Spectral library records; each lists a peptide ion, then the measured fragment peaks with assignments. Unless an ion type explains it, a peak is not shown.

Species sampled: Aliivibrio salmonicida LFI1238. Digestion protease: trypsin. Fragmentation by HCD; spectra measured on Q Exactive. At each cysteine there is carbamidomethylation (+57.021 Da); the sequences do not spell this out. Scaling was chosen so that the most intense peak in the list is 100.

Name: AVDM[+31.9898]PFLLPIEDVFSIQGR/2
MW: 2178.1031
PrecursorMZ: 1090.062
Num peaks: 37
171.1126 6 b2+
175.1188 5 y1+
183.1491 5 int. LP-CO
199.1803 5 int. LL-CO
201.1231 3 int. SI
211.1440 4 int. LP
217.1334 9 int. PF-CO
227.1752 14 int. LL
232.1401 3 y2+
243.1337 2 int. IE
245.1282 15 int. PF
279.0643 9 int. DM[+31.9898]
286.1393 9 b3+
340.1868 2 int. PIE
358.2121 20 int. PFL
360.1986 6 y3+
376.1162 2 int. DM[+31.9898]P
378.1320 3 int. VDM[+31.9898]
408.1588 4 int. M[+31.9898]PF
449.1697 5 b4+
455.2138 5 int. PIED
471.2965 5 int. PFLL
473.2826 3 y4+
521.2425 3 int. M[+31.9898]PFL
523.1856 9 int. DM[+31.9898]PF
560.3158 5 y5+
693.2908 2 b6+
707.3842 4 y6+
806.3734 4 b7+
806.4507 14 y7+
921.4791 6 y8+
1050.5171 4 y9+
1163.6041 3 y10+
1260.6581 100 y11+
1373.7430 26 y12+
1486.8281 6 y13+
1730.9457 6 y15+
Match confidence: very likely, 90%

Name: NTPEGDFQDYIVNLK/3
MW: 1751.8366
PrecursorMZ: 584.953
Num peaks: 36
129.1023 29 y1-H2O+
130.0863 13 y1-NH3+
136.0757 100 immonium Y
147.1127 33 y1+
188.1028 61 a2+
199.1075 24 int. TP
200.1387 12 int. NL-CO
214.1185 24 int. VN
216.0978 42 b2+
227.1024 36 int. PE
228.1342 12 int. NL
244.0923 9 int. QD
249.1594 15 int. YI-CO
251.1022 20 int. DY-CO
260.1966 29 y2+
276.1340 15 int. FQ
277.1546 9 int. YI
279.0974 20 int. DY
284.1235 14 int. PEG
327.2025 28 int. IVN
357.2132 19 y3-NH3+
374.2394 53 y3+
391.1610 6 int. DFQ
392.1812 15 int. DYI
399.1506 91 int. PEGD
456.2807 9 y4-NH3+
473.3079 80 y4+
546.2179 10 int. PEGDF
596.2310 25 b6-H2O+
614.2408 10 b6+
674.2819 10 int. PEGDFQ
743.2989 15 b7-H2O+
749.4549 28 y6+
769.3782 6 y13++
864.4815 41 y7+
975.5150 9 y8-NH3+
Match confidence: near certain, 99%

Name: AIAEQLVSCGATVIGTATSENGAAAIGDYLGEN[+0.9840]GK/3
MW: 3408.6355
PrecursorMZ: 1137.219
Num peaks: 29
256.1654 17 b3+
289.0963 11 int. CGA
301.1506 12 y3-H2O+
319.1609 63 y3+
329.1454 31 int. AEQ
336.1188 11 int. GDY
385.2079 16 b4+
442.2299 20 int. IAEQ
449.2039 11 int. IGDY
487.2165 16 y5-H2O+
505.2239 62 y5+
513.2679 36 b5+
618.3081 26 y6+
626.3500 48 b6+
725.4181 38 b7+
781.3751 27 y7+
812.4505 11 b8+
896.3972 16 y8+
935.4095 22 y9-H2O+
953.4221 100 y9+
1066.5094 52 y10+
1100.5380 19 b11+
1183.5762 18 b12-H2O+
1201.5868 12 b12+
1208.5820 42 y12+
1282.6387 16 b13-H2O+
1336.6401 19 y14+
1450.6833 17 y15+
1451.6759 17 y15+ isotope
Match confidence: very likely, 95%

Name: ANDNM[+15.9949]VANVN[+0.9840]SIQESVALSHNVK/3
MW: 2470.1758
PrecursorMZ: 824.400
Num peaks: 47
186.0872 54 b2+
186.1236 19 int. NV-CO
214.1184 18 int. NV
219.1160 9 int. M[+15.9949]V-CO
225.0980 15 int. SH
230.0769 18 int. ND
242.1497 11 int. IQ
247.1111 9 int. M[+15.9949]V
252.1087 13 int. HN
258.1083 25 int. QE
262.0853 17 int. NM[+15.9949]
284.0877 10 b3-NH3+
285.1555 24 int. VAN
301.1139 21 b3+
339.1424 12 int. SHN
360.2238 37 y3+
377.1123 21 int. DNM[+15.9949]
398.1303 17 b4-NH3+
415.1574 9 b4+
438.2098 15 int. SHNV
497.2832 45 y4+
545.1652 23 b5-NH3+
562.1918 20 b5+
584.3151 88 y5+
597.3171 11 y11-H2O++
597.8138 14 y11-NH3++
644.2341 18 b6-NH3+
661.2590 10 b6+
697.3990 51 y6+
763.8966 14 y14++
768.4355 100 y7+
867.5041 36 y8+
870.4506 9 y16++
870.9542 13 y16++ isotope
905.9711 25 y17++
954.5363 71 y9+
1065.5690 13 y10-H2O+
1066.5585 10 y10-NH3+
1083.5789 63 y10+
1193.6300 12 y11-H2O+
1194.6144 44 y11-NH3+
1211.6381 58 y11+
1324.7230 13 y12+
1325.7271 13 y12+ isotope
1411.7556 16 y13+
1412.7568 16 y13+ isotope
1526.7860 27 y14+
Match confidence: very likely, 95%

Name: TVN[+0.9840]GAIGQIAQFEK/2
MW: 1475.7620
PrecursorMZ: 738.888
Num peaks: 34
102.0553 5 immonium E
120.0809 16 immonium F
129.1023 27 y1-H2O+
130.0863 9 y1-NH3+
147.1127 16 y1+
157.1335 5 int. AI-CO
173.0556 9 int. N[+0.9840]G
173.1284 100 a2+
183.1128 4 b2-H2O+
185.1283 5 int. AI
186.0872 7 int. GQ
200.1029 4 int. AQ
201.1232 23 b2+
244.0926 23 int. N[+0.9840]GA
258.1446 5 y2-H2O+
276.1552 4 y2+
298.1392 4 b3-H2O+
299.1710 8 int. IGQ
313.1870 4 int. QIA
316.1500 6 b3+
357.1765 3 int. N[+0.9840]GAI
370.2081 4 int. AIGQ
416.2138 3 a5+
423.2234 11 y3+
426.1978 14 b5-H2O+
444.2088 3 b5+
534.2543 3 y4-NH3+
551.2830 7 y4+
622.3189 13 y5+
735.4031 6 y6+
920.4827 26 y8+
1033.5669 9 y9+
1161.6268 3 y11+
1276.6545 7 y12+
Match confidence: near certain, 99%